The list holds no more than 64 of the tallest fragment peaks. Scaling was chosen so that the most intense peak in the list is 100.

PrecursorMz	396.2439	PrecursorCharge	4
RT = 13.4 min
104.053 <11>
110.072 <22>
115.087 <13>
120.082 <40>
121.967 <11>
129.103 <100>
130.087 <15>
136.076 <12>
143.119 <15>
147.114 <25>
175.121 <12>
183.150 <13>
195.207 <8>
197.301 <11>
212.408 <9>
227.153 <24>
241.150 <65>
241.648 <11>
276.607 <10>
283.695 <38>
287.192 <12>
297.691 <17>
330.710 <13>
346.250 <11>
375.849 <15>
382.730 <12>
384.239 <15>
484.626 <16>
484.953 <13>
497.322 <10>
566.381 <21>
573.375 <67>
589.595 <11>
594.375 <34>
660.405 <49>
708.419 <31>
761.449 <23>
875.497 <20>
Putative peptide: IGGRIPINTSGGLKAK
Certainty: 99%
Also possible: none
Intensity explained: 52% | Backbone bonds with an ion: 9 of 15 | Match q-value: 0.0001 | Protein's organism: Acididesulfobacillus acetoxydans | Observed mass: 1580.946 Da
Peak annotations:
129.10 y1-H2O
130.09 y1-NH3
143.12 a2
147.11 y1
287.19 y6²⁺
297.69 b6²⁺
330.71 y7²⁺
346.25 y3
384.24 b4
497.32 b5
566.38 a6
573.38 y6
594.38 b6
660.41 y7
761.45 y8
875.50 y9

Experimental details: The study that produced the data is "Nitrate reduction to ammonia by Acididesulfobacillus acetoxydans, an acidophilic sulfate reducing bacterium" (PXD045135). Species sampled: Acididesulfobacillus acetoxydans. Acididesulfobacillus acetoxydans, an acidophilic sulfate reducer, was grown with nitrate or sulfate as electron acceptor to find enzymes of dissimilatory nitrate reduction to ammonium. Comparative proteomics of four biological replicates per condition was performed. Recorded for this sample: strain: DSM 29876; material: cells; medium: anoxic basal medium with glycerol and yeast extract; time: mid-exponential phase; treatment: sulfate as electron acceptor (20 mM sulfate). The peptides come from proteins digested with trypsin. Which instrument and fragmentation? Orbitrap Exploris 480 and HCD.